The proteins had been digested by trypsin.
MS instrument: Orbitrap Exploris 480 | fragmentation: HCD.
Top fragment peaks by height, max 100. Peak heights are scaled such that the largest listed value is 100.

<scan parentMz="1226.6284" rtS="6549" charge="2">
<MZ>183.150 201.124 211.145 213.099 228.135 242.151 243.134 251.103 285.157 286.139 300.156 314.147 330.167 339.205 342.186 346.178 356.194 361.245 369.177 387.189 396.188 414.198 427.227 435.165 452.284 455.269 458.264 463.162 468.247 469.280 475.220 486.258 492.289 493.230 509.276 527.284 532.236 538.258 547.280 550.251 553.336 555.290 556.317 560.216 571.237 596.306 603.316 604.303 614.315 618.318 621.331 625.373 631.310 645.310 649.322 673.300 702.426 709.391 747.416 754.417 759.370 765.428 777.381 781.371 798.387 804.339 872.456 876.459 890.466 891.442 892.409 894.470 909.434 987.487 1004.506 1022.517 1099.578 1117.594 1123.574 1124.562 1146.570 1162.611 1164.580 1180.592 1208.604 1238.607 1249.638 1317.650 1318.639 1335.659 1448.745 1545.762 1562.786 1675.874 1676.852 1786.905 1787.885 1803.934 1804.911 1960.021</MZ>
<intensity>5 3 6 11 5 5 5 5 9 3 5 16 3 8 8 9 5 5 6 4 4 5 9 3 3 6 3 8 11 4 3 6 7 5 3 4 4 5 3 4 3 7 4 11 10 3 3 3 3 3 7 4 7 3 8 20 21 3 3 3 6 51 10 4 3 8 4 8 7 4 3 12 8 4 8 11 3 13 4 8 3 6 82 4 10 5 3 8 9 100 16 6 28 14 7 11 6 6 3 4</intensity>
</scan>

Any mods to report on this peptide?
No, none.

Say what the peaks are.
y2 +GH at 213.10; y3 +T at 314.15; y4 +I at 427.23; y5 +Q at 555.29; y7 +PL at 765.43; y8 +E at 894.47; y10 +TE at 1124.56; y11 +N at 1238.61; y12 +P at 1335.66; y13 +L at 1448.75; y14 +N at 1562.79; y15 +I at 1675.87; y16 +Q at 1803.93; y18 +GV at 1960.02; b2 +YS at 251.10; b4 +LE at 493.23; b5 +G at 550.25; b6 +V at 649.32; b7 +Q at 777.38; b8 +I at 890.47; b9 +N at 1004.51; b10 +L at 1117.59; y7-H2O at 747.42; y8-H2O at 876.46; y12-H2O at 1317.65; y12-NH3 at 1318.64; y14-NH3 at 1545.76; y16-NH3 at 1786.91; b3-H2O at 346.18; b4-H2O at 475.22; b6-H2O at 631.31; b7-H2O at 759.37; b8-H2O at 872.46; b9-NH3 at 987.49; b10-H2O at 1099.58; a6 at 621.33; int(LP-CO) at 183.15; int(SL) at 201.12; int(LP) at 211.15; int(VQ) at 228.14; int(QI) at 242.15; int(LE) at 243.13; int(GVQ) at 285.16; int(EGV) at 286.14; int(LEG) at 300.16; int(SLE) at 330.17; int(PLQ) at 339.21; int(QIN) at 356.19; int(SLEG) at 387.19; int(EGVQ) at 414.20; int(EPLQ) at 468.25; int(QINL) at 469.28; int(PLQIT) at 553.34; int(PNTEE) at 571.24

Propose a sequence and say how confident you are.
YSLEGVQINLPNTEEPLQITGH (99%)

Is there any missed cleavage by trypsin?
Missed cleavages: none.

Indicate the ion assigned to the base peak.
The peak at m/z 1335.659 comes from y12, that is, the last 12 residues (PNTEEPLQITGH), charge 1+.